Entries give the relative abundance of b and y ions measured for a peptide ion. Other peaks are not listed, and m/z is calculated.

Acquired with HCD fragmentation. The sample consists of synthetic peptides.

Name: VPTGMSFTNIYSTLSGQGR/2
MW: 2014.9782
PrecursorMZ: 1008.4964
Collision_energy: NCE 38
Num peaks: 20
175.119 190 y1
197.128 270 b2
232.140 90 y2
298.176 80 b3
355.198 190 b4
417.220 150 y4
486.238 70 b5
504.252 320 y5
573.270 20 b6
617.337 150 y6
718.384 200 y7
805.416 539 y8
968.480 999 y9
1081.564 320 y10
1195.607 400 y11
1296.654 440 y12
1443.723 200 y13
1530.755 260 y14
1718.817 30 y16
1819.864 30 y17

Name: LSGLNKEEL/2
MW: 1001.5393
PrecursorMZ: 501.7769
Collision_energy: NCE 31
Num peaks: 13
132.102 350 y1
201.123 519 b2
258.145 210 b3
445.235 40 y8^2+
485.272 60 b5
518.282 270 y4
613.367 40 b6
632.325 450 y5
742.409 140 b7
745.409 90 y6
802.430 709 y7
871.452 400 b8
889.463 999 y8

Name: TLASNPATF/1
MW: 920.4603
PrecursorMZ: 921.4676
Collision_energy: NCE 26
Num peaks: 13
215.139 60 b2
267.134 90 y2
286.176 80 b3
338.171 30 y3
373.208 20 b4
435.224 999 y4
487.251 180 b5
549.267 140 y5
584.304 50 b6
636.299 40 y6
655.341 110 b7
707.336 60 y7
756.389 150 b8

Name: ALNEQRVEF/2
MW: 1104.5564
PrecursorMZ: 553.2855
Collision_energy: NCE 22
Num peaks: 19
166.086 340 y1
185.128 400 b2
295.129 140 y2
299.171 130 b3
356.690 40 b6^2+
394.197 40 y3
406.225 60 b7^2+
428.214 90 b4
461.225 460 y7^2+
470.746 589 b8^2+
517.767 120 y8^2+
550.298 160 y4
556.273 50 b5
678.357 290 y5
712.374 100 b6
807.400 300 y6
811.442 460 b7
921.442 999 y7
940.485 390 b8

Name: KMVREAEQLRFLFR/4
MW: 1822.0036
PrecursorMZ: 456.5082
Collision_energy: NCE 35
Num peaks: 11
175.119 60 y1
322.187 20 y2
435.271 20 y3
488.941 10 y11^3+
490.295 40 y7^2+
521.963 210 y12^3+
554.817 20 y8^2+
565.643 999 y13^3+
582.340 40 y4
590.335 30 y9^2+
654.857 30 y10^2+

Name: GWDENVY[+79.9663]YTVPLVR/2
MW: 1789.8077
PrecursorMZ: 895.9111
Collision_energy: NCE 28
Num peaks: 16
175.119 140 y1
244.108 140 b2
274.187 30 y2
359.135 170 b3
484.324 999 y4
488.178 60 b4
583.393 170 y5
602.221 20 b5
684.440 180 y6
701.289 90 b6
847.504 380 y7
1090.533 699 y8
1189.602 210 y9
1303.645 150 y10
1432.687 30 y11
1547.714 70 y12

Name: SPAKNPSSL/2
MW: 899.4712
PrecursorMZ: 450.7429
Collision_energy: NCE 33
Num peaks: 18
132.102 749 y1
185.092 829 b2
219.134 999 y2
256.129 230 b3
298.164 170 b6^2+
306.166 40 y3
341.680 200 b7^2+
384.224 320 b4
403.219 629 y4
407.227 959 y8^2+
498.267 799 b5
517.262 180 y5
595.320 140 b6
645.357 320 y6
682.352 320 b7
716.394 839 y7
769.384 200 b8
813.446 80 y8

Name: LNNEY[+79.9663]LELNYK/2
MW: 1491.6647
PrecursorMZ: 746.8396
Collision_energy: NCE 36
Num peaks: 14
147.113 440 y1
228.134 809 b2
310.176 749 y2
342.177 120 b3
424.219 999 y3
471.220 60 b4
537.303 839 y4
666.346 689 y5
714.249 80 b5
779.430 649 y6
956.376 50 b7
1022.459 480 y7
1151.502 130 y8
1265.545 140 y9

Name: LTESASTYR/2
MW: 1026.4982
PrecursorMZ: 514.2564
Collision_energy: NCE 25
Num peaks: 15
175.119 30 y1
215.139 440 b2
338.182 40 y2
344.182 40 b3
407.190 50 y7^2+
431.214 40 b4
439.230 80 y3
457.714 110 y8^2+
502.251 40 b5
526.262 440 y4
589.283 10 b6
597.299 320 y5
684.331 589 y6
813.374 999 y7
914.421 350 y8